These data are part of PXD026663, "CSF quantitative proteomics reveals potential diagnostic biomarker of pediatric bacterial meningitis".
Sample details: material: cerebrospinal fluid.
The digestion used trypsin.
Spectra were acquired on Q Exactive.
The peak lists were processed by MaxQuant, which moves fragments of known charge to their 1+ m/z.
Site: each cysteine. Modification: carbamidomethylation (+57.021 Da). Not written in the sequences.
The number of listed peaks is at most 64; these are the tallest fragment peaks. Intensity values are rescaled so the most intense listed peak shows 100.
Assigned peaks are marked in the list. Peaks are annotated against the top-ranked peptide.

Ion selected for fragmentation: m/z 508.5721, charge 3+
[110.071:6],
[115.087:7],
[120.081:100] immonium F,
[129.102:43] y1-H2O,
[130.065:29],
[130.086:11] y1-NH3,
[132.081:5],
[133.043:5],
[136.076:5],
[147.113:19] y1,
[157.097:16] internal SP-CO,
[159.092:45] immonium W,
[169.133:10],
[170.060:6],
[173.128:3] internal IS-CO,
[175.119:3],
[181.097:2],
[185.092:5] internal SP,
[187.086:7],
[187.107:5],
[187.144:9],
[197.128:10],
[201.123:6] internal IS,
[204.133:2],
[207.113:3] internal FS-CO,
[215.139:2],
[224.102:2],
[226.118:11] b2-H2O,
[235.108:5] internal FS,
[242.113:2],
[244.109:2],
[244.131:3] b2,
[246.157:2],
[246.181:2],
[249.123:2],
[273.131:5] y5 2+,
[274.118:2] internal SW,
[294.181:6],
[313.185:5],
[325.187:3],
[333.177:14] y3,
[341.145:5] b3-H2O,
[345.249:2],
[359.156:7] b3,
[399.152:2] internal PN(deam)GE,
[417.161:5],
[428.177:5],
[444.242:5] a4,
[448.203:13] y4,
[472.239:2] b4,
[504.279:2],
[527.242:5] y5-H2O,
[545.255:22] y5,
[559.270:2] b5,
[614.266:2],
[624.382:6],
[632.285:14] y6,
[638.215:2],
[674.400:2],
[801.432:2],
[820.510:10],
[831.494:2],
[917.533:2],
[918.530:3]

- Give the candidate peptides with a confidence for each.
  1. DKDISWFSPN(deam)GEK: 99%